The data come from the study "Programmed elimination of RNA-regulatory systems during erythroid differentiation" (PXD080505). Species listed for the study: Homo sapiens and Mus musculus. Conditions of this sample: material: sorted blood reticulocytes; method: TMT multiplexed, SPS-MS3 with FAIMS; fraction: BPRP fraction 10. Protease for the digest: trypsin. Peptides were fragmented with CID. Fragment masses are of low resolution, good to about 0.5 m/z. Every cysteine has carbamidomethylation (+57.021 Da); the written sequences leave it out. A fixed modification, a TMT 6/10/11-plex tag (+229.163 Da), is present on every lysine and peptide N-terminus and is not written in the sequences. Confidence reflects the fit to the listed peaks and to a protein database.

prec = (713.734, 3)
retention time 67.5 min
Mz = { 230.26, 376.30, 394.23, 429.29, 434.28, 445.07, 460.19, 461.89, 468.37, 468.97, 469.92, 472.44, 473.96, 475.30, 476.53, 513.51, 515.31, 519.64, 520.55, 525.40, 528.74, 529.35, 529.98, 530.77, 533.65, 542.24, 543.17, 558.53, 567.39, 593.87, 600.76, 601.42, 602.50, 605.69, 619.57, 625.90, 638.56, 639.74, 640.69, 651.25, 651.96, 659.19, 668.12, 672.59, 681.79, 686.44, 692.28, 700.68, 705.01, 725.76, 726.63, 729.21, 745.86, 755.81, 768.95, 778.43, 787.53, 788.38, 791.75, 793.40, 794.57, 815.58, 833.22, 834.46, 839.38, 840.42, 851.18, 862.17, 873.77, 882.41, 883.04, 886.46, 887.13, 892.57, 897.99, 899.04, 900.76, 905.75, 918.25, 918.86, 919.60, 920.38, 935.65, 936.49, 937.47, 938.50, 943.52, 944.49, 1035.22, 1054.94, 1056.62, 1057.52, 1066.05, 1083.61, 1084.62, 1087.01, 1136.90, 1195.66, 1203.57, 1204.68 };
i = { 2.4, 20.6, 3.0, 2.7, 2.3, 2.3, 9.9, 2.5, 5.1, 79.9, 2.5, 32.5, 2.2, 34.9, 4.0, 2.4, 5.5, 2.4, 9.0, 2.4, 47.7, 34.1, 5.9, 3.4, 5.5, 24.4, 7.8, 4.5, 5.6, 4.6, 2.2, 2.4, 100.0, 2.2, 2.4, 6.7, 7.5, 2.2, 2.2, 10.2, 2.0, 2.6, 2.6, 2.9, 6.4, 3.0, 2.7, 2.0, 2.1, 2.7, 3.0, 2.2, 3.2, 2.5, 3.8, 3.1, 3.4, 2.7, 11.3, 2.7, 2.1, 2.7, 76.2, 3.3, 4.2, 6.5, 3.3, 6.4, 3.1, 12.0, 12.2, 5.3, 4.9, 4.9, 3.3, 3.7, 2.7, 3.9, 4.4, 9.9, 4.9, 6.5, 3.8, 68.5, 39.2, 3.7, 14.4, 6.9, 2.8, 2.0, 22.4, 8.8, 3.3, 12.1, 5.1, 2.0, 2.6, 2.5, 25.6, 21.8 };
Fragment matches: {"y1": 376.30, "y2": 475.30, "y6": 936.49, "y6²⁺": 468.97, "y7": 1083.61, "y7²⁺": 542.24, "b3": 515.31, "b7": 886.46, "b8": 943.52, "b8²⁺": 472.44, "b9": 1056.62, "b9²⁺": 528.74, "b10": 1203.57, "b10²⁺": 602.50, "b11²⁺": 651.25, "b14²⁺": 833.22, "b15²⁺": 882.41, "y6 M+1": 937.47, "b8 M+1": 944.49, "b9 M+1": 1057.52, "y7 M+1": 1084.62, "b10 M+1": 1204.68}
Possible identities:
1. GEVSGQVGLFPSNYVK: 0.99
Chemical formula: C92[13C]8H157N21[15N]2O28